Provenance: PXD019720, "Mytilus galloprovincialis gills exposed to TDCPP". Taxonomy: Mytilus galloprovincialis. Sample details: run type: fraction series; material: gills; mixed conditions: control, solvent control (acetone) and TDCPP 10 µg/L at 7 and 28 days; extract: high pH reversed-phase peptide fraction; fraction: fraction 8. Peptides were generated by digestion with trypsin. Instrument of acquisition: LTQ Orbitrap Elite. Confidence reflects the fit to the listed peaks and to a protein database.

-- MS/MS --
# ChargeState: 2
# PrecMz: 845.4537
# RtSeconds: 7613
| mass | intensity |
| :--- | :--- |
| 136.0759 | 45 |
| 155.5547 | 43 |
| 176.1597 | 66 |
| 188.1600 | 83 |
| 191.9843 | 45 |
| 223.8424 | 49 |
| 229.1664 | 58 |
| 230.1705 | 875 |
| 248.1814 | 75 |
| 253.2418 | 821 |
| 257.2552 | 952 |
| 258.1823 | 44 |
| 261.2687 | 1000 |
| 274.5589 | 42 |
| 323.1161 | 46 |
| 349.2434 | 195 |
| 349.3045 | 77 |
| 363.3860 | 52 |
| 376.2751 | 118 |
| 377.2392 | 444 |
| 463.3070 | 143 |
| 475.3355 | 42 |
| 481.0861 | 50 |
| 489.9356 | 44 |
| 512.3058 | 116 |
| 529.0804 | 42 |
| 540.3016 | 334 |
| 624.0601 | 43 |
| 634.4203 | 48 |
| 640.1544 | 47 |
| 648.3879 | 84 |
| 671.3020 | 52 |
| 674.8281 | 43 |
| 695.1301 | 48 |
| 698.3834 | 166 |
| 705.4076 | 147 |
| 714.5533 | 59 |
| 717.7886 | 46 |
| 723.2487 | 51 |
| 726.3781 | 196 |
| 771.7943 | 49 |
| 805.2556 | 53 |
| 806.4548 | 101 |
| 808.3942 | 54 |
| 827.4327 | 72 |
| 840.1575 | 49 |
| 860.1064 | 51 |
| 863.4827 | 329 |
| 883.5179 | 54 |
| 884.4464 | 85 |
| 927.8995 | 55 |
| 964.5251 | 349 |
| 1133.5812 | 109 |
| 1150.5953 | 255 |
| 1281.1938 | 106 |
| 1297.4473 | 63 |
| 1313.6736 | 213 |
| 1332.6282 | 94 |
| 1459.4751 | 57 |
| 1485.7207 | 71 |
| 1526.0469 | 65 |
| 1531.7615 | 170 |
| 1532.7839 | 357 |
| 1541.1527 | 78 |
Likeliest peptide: (+229.16)-FYWTGTGGQSK(+229.16)
P(correct): 99%
Alternative assignments: n/a
Modified residues: a TMT 6/10/11-plex tag on the N-terminus and a TMT 6/10/11-plex tag on K11
Intensity explained: 44%
Bonds covered: 9 of 10
Protein: Fibrillin 1 (MGAL_10B036187, A0A8B6GUZ8)
Protein positions: 258-268
Neutral mass: 1688.893 Da
Assigned peaks: 136.08 immonium Y, 230.17 tag ion, 349.24 a1, 376.28 y1, 377.24 b1, 463.31 y2, 512.31 a2, 540.30 b2, 648.39 y4, 698.38 a3, 705.41 y5, 726.38 b3, 806.45 y6, 827.43 b4, 863.48 y7, 884.45 b5, 964.53 y8, 1133.58 y9-NH3, 1150.60 y9, 1313.67 y10